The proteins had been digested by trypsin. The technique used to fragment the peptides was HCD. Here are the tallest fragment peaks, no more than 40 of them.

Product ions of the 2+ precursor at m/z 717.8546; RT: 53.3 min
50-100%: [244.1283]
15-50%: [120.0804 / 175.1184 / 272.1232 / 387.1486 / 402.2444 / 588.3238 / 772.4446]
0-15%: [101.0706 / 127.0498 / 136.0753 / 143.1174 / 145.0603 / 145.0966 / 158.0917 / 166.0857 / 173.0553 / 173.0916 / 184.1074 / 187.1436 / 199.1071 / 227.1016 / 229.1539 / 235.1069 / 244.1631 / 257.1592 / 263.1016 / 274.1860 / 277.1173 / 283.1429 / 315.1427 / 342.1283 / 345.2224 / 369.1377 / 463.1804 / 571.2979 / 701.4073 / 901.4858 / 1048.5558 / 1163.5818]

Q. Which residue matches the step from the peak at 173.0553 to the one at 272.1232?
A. The spacing of 99.0679 matches valine (V), whose residue mass is 99.0684.

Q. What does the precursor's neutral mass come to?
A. Neutral mass: 1433.695 Da; formula: (m/z − 1.00728) × 2.

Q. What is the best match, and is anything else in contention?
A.
  [Carbamidomethyl]-DVDFEAIWGAVR (confidence 0.85)

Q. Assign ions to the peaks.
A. [(120.0804, "imm. F"), (145.0603, "a1"), (158.0917, "y1-17"), (173.0553, "b1"), (175.1184, "y1"), (235.1069, "internal-DF-28"), (244.1283, "a2"), (257.1592, "y2-17"), (263.1016, "internal-DF"), (272.1232, "b2"), (274.1860, "y2"), (277.1173, "internal-FE"), (315.1427, "internal-WGA"), (345.2224, "y3"), (369.1377, "b3-18"), (387.1486, "b3"), (402.2444, "y4"), (463.1804, "internal-DFEA"), (571.2979, "y5-17"), (588.3238, "y5"), (701.4073, "y6"), (772.4446, "y7"), (901.4858, "y8"), (1048.5558, "y9"), (1163.5818, "y10")]

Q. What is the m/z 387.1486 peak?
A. m/z 387.1486 is labelled b3, which refers to the first 3 residues (DVD), charge 1+.